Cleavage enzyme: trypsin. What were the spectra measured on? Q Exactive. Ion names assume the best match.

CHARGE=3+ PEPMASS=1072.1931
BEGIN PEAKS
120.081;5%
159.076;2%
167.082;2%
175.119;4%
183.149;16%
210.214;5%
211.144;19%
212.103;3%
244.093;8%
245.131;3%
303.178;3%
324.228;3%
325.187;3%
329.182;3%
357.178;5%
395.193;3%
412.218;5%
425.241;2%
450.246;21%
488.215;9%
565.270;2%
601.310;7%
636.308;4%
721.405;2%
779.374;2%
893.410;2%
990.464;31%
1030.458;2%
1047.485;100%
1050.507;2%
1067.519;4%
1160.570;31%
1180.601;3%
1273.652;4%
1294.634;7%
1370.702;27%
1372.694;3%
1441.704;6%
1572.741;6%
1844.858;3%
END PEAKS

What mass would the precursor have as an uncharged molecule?
Neutral mass: 3213.557 Da; formula: (m/z − 1.00728) × 3.

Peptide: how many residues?
Residue count: 30.

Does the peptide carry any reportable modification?
Yes, the peptide has methylation on E24.

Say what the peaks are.
imm. F at 120.081, int GT at 159.076, y1 at 175.119, int PL-CO at 183.149, int PL at 211.144, int NP at 212.103, b3 at 244.093, int LM at 245.131, y3 at 303.178, int PLI at 324.228, int NPL at 325.187, a4 at 329.182, b4 at 357.178, y4 at 450.246, b5 at 488.215, y5 at 565.270, b6 at 601.310, y6 at 636.308, y7 at 779.374, y8 at 893.410, y9 at 990.464, y10-NH3 at 1030.458, y10 at 1047.485, b10 at 1067.519, y11 at 1160.570, b11 at 1180.601, y12 at 1273.652, b12 at 1294.634, y13 at 1370.702, b13 at 1441.704, b14 at 1572.741, b17 at 1844.858

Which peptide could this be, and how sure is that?
AGDLMIITDHINFMGTNPLIGPNE(+14.02)ADFGAR
How sure: 0.90

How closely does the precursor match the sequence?
By calculation the m/z is 1072.1935, which means an error of -0.4 ppm.